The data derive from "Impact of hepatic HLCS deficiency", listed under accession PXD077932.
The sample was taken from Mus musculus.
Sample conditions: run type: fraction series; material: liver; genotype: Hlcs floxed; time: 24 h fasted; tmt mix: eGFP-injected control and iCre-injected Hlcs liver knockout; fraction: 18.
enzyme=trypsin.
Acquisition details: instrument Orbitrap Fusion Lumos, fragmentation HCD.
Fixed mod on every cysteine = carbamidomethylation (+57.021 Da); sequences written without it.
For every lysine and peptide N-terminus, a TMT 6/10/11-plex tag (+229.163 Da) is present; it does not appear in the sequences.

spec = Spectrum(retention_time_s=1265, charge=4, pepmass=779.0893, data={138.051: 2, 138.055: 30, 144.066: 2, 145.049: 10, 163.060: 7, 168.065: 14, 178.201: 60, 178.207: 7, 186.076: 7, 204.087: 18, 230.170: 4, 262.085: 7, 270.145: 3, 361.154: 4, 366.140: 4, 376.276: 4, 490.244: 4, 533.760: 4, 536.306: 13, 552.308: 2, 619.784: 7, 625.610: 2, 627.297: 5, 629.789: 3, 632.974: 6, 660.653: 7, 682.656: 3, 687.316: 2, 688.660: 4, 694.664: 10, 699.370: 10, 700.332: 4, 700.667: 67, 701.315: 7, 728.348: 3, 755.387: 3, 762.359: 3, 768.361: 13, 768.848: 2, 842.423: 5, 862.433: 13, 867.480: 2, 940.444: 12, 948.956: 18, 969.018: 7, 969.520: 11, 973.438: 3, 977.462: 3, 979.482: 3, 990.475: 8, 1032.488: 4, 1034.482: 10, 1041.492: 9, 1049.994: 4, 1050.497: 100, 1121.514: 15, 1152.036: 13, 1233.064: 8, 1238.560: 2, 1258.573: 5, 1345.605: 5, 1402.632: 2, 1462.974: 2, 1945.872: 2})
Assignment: AN[Glycan:HexNAc2Hex5]HSHSGDYYCK (highly likely)
Modifications: an N-glycan of composition HexNAc2Hex5 on N2 | Error: +2.0 ppm | Matched intensity: 61% | Backbone bonds with an ion: 9 of 11 | Precursor neutral mass: 3112.328 Da | Order not fixed by the main ion series: A1-H3
Interpreted peaks:
* 376.276 = y1
* 536.306 = y2
* 699.370 = y3
* 862.433 = y4
* 977.462 = y5
* 1034.482 = y6
* 1121.514 = y7
* 1258.573 = y8
* 629.789 = y8^2+
* 1345.605 = y9
* 552.308 = b3
* 138.055 = HexNAc fragment oxonium
* 144.066 = HexNAc fragment oxonium
* 168.065 = HexNAc-2H2O oxonium
* 186.076 = HexNAc-H2O oxonium
* 204.087 = HexNAc oxonium
* 366.140 = HexHexNAc oxonium
* 632.974 = Y0^3+
* 700.667 = Y1^3+
* 768.361 = Y2^3+
* 948.956 = Y0^2+
* 1050.497 = Y1^2+
* 1152.036 = Y2^2+
* 1233.064 = Y3^2+
* 230.170 = whole tag